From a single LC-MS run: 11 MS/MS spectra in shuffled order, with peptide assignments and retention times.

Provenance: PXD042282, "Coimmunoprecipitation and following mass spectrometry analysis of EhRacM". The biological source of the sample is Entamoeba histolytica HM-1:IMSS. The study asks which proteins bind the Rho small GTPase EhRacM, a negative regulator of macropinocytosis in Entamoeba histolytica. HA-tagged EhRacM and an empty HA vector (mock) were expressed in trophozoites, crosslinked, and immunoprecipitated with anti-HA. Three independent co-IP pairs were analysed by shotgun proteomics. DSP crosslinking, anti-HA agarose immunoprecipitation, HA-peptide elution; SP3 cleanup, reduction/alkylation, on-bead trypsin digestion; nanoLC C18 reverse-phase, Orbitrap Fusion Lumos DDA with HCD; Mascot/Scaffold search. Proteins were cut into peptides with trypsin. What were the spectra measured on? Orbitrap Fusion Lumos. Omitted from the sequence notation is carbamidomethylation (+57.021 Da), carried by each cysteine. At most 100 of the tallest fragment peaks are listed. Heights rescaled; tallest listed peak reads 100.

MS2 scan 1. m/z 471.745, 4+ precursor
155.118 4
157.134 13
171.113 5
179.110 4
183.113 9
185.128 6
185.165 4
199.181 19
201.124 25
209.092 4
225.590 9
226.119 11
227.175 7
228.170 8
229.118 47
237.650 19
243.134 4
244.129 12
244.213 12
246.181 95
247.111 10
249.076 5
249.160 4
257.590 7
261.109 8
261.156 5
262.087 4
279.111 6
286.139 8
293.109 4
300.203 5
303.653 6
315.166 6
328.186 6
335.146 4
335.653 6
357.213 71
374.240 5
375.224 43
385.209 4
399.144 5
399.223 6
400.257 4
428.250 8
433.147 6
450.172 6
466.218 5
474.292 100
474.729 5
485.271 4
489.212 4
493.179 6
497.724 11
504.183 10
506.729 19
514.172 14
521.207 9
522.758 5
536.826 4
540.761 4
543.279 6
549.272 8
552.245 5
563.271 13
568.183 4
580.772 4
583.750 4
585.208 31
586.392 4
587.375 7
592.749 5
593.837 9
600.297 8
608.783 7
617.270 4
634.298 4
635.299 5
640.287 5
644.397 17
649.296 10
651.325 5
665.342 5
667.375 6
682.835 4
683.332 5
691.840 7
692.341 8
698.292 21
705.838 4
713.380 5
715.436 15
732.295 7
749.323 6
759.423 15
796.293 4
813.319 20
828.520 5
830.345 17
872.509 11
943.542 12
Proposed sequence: M[+15.9949]NHDAIDKALDGLVEVK - firm, 99%
Annotation: 157.13: internal AI-CO, 171.11: internal GL, 179.11: y3-H2O++, 185.13: internal AI, 201.12: internal ID-CO, 228.17: y2-H2O, 229.12: internal ID, 237.65: y4++, 244.13: internal DK, 246.18: y2, 249.08: b4-NH3++, 257.59: b4++, 262.09: b2, 286.14: internal LDG, 293.11: b5++, 315.17: internal DKA, 328.19: internal VEV, 335.15: b3-CH4SO, 357.21: y3-H2O, 375.22: y3, 385.21: internal DGLV, 399.14: b3, 399.22: internal LDGL, 428.25: internal AIDK, 450.17: b4-CH4SO, 474.29: y4, 497.72: b9-H2O++, 506.73: b9++, 514.17: b4, 521.21: b5-CH4SO, 563.27: b10++, 568.18: b5-NH3, 585.21: b5, 587.38: y5, 593.84: y11++, 634.30: b6-CH4SO, 640.29: b12-H2O++, 644.40: y6, 649.30: b12++, 698.29: b6, 705.84: b13++, 749.32: b7-CH4SO, 759.42: y7, 796.29: b7-NH3, 813.32: b7, 872.51: y8, 943.54: y9
Recorded at 65.0 min

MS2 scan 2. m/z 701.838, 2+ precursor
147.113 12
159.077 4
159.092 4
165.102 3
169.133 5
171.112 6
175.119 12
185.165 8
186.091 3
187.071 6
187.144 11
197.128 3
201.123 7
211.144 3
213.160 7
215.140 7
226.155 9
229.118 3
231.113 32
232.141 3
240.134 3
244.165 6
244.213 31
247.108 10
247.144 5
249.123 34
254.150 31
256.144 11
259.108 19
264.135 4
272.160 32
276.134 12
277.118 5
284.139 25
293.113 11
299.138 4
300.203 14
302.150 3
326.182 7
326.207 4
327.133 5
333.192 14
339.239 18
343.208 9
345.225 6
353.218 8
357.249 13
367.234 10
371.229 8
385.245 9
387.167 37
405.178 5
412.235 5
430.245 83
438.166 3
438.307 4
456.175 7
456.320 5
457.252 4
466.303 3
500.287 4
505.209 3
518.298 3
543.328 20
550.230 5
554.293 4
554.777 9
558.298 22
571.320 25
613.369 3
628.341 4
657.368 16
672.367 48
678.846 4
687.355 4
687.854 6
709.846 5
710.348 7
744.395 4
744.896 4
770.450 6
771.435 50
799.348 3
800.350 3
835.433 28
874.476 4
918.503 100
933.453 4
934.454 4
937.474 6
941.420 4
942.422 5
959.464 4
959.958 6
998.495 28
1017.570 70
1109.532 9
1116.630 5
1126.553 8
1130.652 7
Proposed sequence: EFQYYELPWK - firm, 99%
Annotation: 147.11: y1, 159.09: Imm-W, 249.12: a2, 259.11: b2-H2O, 277.12: b2, 333.19: y2, 387.17: b3-H2O, 405.18: b3, 412.24: y3-H2O, 430.25: y3, 438.17: internal YYE-H2O, 456.18: internal YYE, 543.33: y4, 550.23: b4-H2O, 554.78: y8-H2O++, 672.37: y5, 835.43: y6, 998.50: y7, 1109.53: y8-NH3, 1126.55: y8
Further peaks fit a co-eluting peptide: LGTIVFVTPELGR (2+, m/z 701.41): 171.11: b2, 175.12: y1, 232.14: y2, 272.16: b3, 345.23: y3, 385.25: b4, 571.32: y5, 771.44: y7, 918.50: y8, 1017.57: y9, 1130.65: y10
Recorded at 74.4 min

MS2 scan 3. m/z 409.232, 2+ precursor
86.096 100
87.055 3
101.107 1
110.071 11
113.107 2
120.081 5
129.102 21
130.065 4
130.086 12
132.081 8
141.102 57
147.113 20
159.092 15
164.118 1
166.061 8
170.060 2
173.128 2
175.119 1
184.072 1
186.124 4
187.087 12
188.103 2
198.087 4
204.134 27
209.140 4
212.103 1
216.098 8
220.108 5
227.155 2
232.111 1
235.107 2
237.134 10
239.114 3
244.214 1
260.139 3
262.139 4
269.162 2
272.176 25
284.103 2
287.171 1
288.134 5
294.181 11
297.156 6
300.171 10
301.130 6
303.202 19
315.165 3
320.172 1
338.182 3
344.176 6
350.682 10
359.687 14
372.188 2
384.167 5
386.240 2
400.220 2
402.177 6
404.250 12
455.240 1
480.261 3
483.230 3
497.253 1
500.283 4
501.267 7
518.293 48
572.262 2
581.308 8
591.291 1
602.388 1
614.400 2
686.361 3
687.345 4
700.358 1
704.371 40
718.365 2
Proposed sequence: LWNTVGK - firm, 99%
Annotation: 86.10: Imm-L/I, 87.06: Imm-N, 101.11: Imm-K, 129.10: y1-H2O, 130.09: y1-NH3, 147.11: y1, 159.09: Imm-W, 186.12: y2-H2O, 188.10: internal NT-CO, 198.09: internal NT-H2O, 204.13: y2, 216.10: internal NT, 272.18: a2, 297.16: internal NTV-H2O, 300.17: b2, 301.13: internal WN, 303.20: y3, 315.17: internal NTV, 344.18: y6-NH3++, 372.19: internal NTVG, 384.17: internal WNT-H2O, 386.24: y4-H2O, 402.18: internal WNT, 404.25: y4, 497.25: b4-H2O, 500.28: y5-H2O, 501.27: y5-NH3, 518.29: y5, 686.36: y6-H2O, 687.35: y6-NH3, 704.37: y6
Recorded at 40.5 min

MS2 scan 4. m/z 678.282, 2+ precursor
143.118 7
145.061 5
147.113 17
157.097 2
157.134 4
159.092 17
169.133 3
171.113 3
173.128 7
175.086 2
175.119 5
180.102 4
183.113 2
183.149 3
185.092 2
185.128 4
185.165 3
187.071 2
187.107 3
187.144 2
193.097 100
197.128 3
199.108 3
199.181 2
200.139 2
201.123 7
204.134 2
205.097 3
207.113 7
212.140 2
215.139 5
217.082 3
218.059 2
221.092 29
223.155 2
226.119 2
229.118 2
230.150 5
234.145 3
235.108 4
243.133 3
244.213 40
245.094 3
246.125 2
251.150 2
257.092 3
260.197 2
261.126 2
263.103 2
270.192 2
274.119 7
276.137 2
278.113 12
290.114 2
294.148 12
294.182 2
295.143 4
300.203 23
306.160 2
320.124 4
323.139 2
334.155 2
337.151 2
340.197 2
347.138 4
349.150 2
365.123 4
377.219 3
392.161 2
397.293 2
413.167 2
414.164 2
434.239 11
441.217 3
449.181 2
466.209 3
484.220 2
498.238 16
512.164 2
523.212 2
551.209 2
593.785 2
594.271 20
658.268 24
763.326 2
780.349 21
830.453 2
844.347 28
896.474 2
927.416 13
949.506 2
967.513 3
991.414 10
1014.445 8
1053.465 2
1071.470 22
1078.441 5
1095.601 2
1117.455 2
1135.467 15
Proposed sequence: GYGSFWCGFM[+15.9949]K - firm, 99%
Annotation: 145.06: internal GS, 147.11: y1, 159.09: Imm-W, 193.10: a2, 205.10: internal GF, 207.11: internal SF-CO, 218.06: internal CG, 221.09: b2, 230.15: y2-CH4SO, 235.11: internal SF, 276.14: y2-H2O, 278.11: b3, 294.15: y2, 306.16: internal FW-CO, 334.16: internal FW, 347.14: b4-H2O, 377.22: y3-CH4SO, 414.16: y6-NH3++, 434.24: y4-CH4SO, 441.22: y3, 498.24: y4, 512.16: internal CGFM[+15.9949], 551.21: internal FWCG, 594.27: y5-CH4SO, 658.27: y5, 780.35: y6-CH4SO, 844.35: y6, 927.42: y7-CH4SO, 991.41: y7, 1014.45: y8-CH4SO, 1071.47: y9-CH4SO, 1078.44: y8, 1117.46: y9-H2O, 1135.47: y9
Recorded at 69.5 min

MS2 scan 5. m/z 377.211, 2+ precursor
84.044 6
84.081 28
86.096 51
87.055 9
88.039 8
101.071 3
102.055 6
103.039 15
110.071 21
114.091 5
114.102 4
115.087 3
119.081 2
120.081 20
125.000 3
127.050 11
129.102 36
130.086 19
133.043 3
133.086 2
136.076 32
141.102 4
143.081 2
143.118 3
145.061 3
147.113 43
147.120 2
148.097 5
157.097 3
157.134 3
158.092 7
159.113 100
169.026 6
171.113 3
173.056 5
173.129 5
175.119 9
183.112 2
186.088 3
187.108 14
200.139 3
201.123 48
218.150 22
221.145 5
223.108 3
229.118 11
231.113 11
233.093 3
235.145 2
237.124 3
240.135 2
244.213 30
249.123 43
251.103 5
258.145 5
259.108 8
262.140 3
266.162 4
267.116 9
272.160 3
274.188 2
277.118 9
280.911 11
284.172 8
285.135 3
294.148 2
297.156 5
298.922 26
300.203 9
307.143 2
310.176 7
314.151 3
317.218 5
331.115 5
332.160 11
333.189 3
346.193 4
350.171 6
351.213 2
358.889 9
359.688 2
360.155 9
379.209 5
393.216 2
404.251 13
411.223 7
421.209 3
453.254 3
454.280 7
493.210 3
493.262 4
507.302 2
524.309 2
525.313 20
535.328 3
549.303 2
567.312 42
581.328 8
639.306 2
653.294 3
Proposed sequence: SVYSVAK - firm, 99%
Annotation: 84.08: Imm-K-NH3, 129.10: y1-H2O, 130.09: y1-NH3, 136.08: Imm-Y, 147.11: y1, 159.11: a2, 187.11: b2, 200.14: y2-H2O, 201.12: y2-NH3, 218.15: y2, 240.14: internal SVA-H2O, 258.15: internal SVA, 317.22: y3, 332.16: b3-H2O, 350.17: b3, 404.25: y4, 421.21: internal YSVA, 549.30: y5-H2O, 567.31: y5
Recorded at 28.8 min

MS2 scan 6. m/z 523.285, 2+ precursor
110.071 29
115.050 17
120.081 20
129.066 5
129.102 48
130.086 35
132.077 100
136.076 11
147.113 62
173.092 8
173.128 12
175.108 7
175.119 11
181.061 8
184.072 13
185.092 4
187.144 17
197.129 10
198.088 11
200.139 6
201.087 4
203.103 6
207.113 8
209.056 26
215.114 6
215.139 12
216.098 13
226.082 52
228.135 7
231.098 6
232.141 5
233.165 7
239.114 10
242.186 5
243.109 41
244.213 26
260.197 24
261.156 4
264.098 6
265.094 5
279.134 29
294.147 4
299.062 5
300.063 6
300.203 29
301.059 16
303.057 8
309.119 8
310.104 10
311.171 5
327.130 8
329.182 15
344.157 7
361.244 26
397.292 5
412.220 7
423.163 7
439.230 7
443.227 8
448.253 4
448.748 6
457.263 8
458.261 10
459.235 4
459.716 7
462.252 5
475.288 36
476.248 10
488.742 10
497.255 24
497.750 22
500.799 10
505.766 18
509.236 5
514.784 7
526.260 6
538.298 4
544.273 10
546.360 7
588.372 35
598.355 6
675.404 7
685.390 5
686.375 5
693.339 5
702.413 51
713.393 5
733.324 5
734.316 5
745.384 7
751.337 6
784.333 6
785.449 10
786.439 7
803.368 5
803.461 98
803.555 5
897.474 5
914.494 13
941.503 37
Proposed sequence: NQTNLNTLK - firm, 99%
Annotation: 129.10: y1-H2O, 130.09: y1-NH3, 147.11: y1, 215.11: a2, 226.08: b2-NH3, 242.19: y2-H2O, 243.11: b2, 260.20: y2, 311.17: internal TNL-H2O, 327.13: b3-NH3, 329.18: internal TNL, 344.16: b3, 361.24: y3, 443.23: internal TNLN, 457.26: y8-H2O++, 458.26: y4-NH3, 475.29: y4, 588.37: y5, 685.39: y6-NH3, 702.41: y6, 785.45: y7-H2O, 786.44: y7-NH3, 803.46: y7, 914.49: y8-NH3
Recorded at 32.1 min

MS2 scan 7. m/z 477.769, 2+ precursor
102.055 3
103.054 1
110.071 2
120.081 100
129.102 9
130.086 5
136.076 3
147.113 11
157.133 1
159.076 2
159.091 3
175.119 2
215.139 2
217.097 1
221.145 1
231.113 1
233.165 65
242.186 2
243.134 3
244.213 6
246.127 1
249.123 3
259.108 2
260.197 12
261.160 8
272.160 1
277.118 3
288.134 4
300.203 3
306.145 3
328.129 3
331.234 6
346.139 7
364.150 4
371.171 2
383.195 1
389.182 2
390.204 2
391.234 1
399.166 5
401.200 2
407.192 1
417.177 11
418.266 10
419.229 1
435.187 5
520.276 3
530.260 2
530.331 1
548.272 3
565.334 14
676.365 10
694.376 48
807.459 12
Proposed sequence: FIEFSALK - firm, 99%
Annotation: 102.06: Imm-E, 120.08: Imm-F, 129.10: y1-H2O, 130.09: y1-NH3, 147.11: y1, 159.08: internal SA, 215.14: internal IE-CO, 233.17: a2, 242.19: y2-H2O, 243.13: internal IE, 249.12: internal EF-CO, 259.11: internal EF-H2O, 260.20: y2, 261.16: b2, 272.16: internal SAL, 277.12: internal EF, 288.13: internal FSA-H2O, 306.15: internal FSA, 331.23: y3, 346.14: internal EFS-H2O, 364.15: internal EFS, 390.20: b3, 418.27: y4, 419.23: internal FSAL, 435.19: internal EFSA, 565.33: y5, 676.37: y6-H2O, 694.38: y6, 807.46: y7
Recorded at 65.2 min

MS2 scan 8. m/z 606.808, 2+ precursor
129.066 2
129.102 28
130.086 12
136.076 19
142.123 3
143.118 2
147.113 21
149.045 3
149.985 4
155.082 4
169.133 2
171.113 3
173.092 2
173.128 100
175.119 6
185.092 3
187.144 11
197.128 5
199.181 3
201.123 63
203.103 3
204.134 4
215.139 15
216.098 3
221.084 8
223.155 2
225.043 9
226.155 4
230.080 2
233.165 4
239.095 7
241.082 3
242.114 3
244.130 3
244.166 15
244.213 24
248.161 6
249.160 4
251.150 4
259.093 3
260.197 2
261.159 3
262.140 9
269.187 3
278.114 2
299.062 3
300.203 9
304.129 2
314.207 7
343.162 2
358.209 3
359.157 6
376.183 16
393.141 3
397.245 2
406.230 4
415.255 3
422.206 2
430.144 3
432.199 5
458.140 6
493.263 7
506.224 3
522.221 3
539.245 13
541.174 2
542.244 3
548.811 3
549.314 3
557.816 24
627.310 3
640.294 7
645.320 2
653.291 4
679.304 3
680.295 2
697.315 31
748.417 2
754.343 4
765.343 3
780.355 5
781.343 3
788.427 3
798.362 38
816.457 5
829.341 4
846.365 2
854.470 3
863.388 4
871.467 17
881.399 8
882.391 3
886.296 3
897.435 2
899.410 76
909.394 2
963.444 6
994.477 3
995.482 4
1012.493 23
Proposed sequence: SLITTGTYNDK - firm, 99%
Annotation: 129.10: y1-H2O, 130.09: y1-NH3, 136.08: Imm-Y, 147.11: y1, 173.13: a2, 185.09: internal TT-H2O, 187.14: internal IT-CO, 197.13: internal IT-H2O, 201.12: b2, 203.10: internal TT, 215.14: internal IT, 244.13: y2-H2O, 262.14: y2, 278.11: internal YN, 314.21: b3, 359.16: y3-NH3, 376.18: y3, 393.14: internal YND, 397.25: b4-H2O, 415.26: b4, 522.22: y4-NH3, 539.25: y4, 640.29: y5, 679.30: y6-H2O, 697.32: y6, 780.36: y7-H2O, 781.34: y7-NH3, 798.36: y7, 881.40: y8-H2O, 882.39: y8-NH3, 899.41: y8, 994.48: y9-H2O, 1012.49: y9
Recorded at 42.7 min

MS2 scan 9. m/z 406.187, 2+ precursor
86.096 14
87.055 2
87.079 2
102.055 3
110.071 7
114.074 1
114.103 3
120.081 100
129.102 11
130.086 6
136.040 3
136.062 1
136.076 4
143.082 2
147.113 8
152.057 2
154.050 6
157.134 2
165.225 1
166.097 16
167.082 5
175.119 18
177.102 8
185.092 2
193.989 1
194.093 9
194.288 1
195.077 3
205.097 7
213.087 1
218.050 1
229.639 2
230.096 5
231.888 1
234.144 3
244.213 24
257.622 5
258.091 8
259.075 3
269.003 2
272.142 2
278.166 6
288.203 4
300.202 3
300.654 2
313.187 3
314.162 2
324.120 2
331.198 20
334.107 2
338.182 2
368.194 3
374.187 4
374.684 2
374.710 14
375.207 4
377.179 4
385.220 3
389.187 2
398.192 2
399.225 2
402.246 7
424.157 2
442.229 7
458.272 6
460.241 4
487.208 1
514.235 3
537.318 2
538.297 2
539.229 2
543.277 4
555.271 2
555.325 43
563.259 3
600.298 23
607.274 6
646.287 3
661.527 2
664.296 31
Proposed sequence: FGM[+15.9949]EPSK - firm, 99%
Annotation: 102.06: Imm-E, 120.08: Imm-F, 129.10: y1-H2O, 130.09: y1-NH3, 147.11: y1, 177.10: a2, 205.10: b2, 234.14: y2, 313.19: y3-H2O, 331.20: y3, 334.11: internal GM[+15.9949]E, 374.19: prec-CH4SO++, 442.23: y4-H2O, 460.24: y4, 543.28: y5-CH4SO, 600.30: y6-CH4SO, 607.27: y5, 646.29: y6-H2O, 664.30: y6
Recorded at 21.6 min

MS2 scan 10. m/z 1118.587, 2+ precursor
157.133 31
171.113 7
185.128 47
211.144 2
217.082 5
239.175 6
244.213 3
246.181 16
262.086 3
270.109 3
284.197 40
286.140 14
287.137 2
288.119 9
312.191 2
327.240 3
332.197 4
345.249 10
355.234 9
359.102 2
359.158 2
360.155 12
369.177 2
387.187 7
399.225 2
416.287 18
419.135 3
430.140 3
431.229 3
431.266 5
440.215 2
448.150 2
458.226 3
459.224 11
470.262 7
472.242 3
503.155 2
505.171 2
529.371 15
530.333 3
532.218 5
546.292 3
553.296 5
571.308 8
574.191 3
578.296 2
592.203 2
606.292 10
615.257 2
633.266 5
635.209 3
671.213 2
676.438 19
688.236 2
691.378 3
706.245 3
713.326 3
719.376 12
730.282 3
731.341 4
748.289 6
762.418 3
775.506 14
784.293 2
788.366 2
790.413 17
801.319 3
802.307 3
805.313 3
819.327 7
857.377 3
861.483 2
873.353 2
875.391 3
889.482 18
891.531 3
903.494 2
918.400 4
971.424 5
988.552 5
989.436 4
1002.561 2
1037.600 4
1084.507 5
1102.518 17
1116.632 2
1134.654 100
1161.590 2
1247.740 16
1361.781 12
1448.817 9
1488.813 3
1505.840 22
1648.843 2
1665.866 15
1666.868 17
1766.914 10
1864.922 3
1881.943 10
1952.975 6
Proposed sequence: AIVADTCGSNLPFDVFLAVVK - firm, 99%
Annotation: 157.13: a2, 171.11: internal VA, 185.13: b2, 211.14: internal LP, 217.08: internal DT, 246.18: y2, 262.09: internal TC, 270.11: internal ADT-H2O, 284.20: b3, 286.14: internal VAD, 288.12: internal ADT, 327.24: y3-H2O, 332.20: internal FLA, 345.25: y3, 355.23: b4, 360.16: internal PFD, 387.19: internal VADT, 399.23: internal IVAD, 416.29: y4, 419.14: internal CGSN, 431.27: internal VFLA, 448.15: internal ADTC, 459.22: internal PFDV, 470.26: b5, 529.37: y5, 553.30: b6-H2O, 571.31: b6, 606.29: internal PFDVF, 676.44: y6, 713.33: b7-H2O, 719.38: internal PFDVFL, 731.34: b7, 775.51: y7, 788.37: b8, 857.38: b9-H2O, 875.39: b9, 971.42: b10-H2O, 989.44: b10, 1037.60: y9, 1084.51: b11-H2O, 1102.52: b11, 1134.65: y10, 1247.74: y11, 1361.78: y12, 1448.82: y13, 1488.81: y14-NH3, 1505.84: y14, 1648.84: y15-NH3, 1665.87: y15, 1666.87: y15 13C, 1766.91: y16, 1864.92: y17-NH3, 1881.94: y17, 1952.98: y18
Recorded at 91.4 min

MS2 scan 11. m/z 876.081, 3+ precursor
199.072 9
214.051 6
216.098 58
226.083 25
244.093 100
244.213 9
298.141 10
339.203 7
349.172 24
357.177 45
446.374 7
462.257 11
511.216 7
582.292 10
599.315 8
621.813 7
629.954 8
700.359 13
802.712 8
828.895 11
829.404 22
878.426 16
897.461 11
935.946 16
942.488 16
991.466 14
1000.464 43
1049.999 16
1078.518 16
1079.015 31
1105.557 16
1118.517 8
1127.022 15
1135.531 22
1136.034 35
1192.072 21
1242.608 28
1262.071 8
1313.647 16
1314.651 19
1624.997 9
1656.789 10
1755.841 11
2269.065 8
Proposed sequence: NELNGVEDVEDVAHYIETHLSDK - firm, 99%
Annotation: 216.10: a2, 226.08: b2-H2O, 244.09: b2, 349.17: y3, 357.18: b3, 462.26: y4, 511.22: b5-NH3, 582.29: y5-NH3, 599.32: y5, 621.81: y10++, 700.36: y6, 828.90: y14++, 829.40: y7, 878.43: y15++, 935.95: y16++, 942.49: y8, 991.47: y17-H2O++, 1000.46: y17++, 1050.00: y18++, 1078.52: y19++, 1079.02: y19++ 13C, 1105.56: y9, 1127.02: y20-NH3++, 1135.53: y20++, 1136.03: y20++ 13C, 1192.07: y21++, 1242.61: y10, 1313.65: y11, 1314.65: y11 13C, 1656.79: y14, 1755.84: y15
Recorded at 87.5 min